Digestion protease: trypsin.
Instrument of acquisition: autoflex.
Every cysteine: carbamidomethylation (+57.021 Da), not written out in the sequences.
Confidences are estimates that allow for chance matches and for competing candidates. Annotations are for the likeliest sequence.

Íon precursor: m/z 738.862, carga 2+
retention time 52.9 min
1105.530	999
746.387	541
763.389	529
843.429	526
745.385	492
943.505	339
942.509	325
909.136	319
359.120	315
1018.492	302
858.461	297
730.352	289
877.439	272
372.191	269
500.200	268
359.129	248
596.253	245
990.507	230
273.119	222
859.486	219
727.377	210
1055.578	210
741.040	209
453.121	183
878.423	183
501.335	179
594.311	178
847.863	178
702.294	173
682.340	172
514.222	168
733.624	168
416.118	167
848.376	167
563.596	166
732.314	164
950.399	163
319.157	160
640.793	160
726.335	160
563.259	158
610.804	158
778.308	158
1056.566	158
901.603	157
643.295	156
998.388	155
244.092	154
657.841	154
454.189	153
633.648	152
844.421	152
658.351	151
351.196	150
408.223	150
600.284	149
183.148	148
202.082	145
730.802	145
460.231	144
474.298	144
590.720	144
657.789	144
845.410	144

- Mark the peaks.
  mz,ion
745.385,y(6)
858.461,y(7) +I
1018.492,y(8) +C
1105.530,y(9) +S
202.082,b(2) +NS
273.119,b(3) +A
372.191,b(4) +V
727.377,y(6)-18
730.352,precursor-17(2+)

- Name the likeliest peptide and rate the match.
  1. NSAVSCIPTDWVK, 0.99